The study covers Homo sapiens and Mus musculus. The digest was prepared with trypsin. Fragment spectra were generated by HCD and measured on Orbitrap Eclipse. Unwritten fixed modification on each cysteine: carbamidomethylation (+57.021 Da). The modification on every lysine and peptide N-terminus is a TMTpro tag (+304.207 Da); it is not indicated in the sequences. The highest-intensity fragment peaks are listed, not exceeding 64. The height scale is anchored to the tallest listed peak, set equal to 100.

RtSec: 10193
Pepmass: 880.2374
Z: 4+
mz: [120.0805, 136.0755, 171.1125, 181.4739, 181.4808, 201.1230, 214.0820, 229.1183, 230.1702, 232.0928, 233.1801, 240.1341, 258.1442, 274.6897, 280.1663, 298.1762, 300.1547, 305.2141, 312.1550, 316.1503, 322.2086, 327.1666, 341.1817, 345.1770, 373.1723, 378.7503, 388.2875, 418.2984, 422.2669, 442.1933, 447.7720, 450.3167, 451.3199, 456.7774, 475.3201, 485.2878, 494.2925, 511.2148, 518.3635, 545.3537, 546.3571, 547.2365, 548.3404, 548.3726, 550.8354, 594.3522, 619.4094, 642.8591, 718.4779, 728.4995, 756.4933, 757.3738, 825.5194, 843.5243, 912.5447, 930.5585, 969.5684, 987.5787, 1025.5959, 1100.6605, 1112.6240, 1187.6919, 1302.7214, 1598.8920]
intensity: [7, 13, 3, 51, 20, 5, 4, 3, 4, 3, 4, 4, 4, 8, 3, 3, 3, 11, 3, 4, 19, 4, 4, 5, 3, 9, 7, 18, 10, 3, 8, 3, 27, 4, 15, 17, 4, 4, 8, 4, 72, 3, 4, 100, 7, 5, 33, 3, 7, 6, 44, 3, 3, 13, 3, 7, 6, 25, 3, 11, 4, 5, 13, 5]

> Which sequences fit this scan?
LGAPISSGLSDLFDLTSGVGTLSGSYVAPK - very strong, 99%

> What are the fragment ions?
451.3199 y1+
548.3726 y2+
274.6897 y2++
619.4094 y3+
718.4779 y4+
1025.5959 y7+
1112.6240 y8+
418.2984 b1+
475.3201 b2+
546.3571 b3+
756.4933 b5+
843.5243 b6+
930.5585 b7+
987.5787 b8+
1100.6605 b9+
1187.6919 b10+
1302.7214 b11+
825.5194 b6-H2O+
912.5447 b7-H2O+
969.5684 b8-H2O+
518.3635 a3+
728.4995 a5+
171.1125 GL internal
201.1230 IS internal
214.0820 SSG-H2O internal
229.1183 DL internal
232.0928 SSG internal
240.1341 SGL-H2O internal
258.1442 SGL internal
280.1663 PIS-H2O internal
298.1762 PIS internal
316.1503 LSD internal
345.1770 ISSG internal
373.1723 GLSD internal
120.0805 Imm-F
136.0755 Imm-Y
305.2141 cleaved tag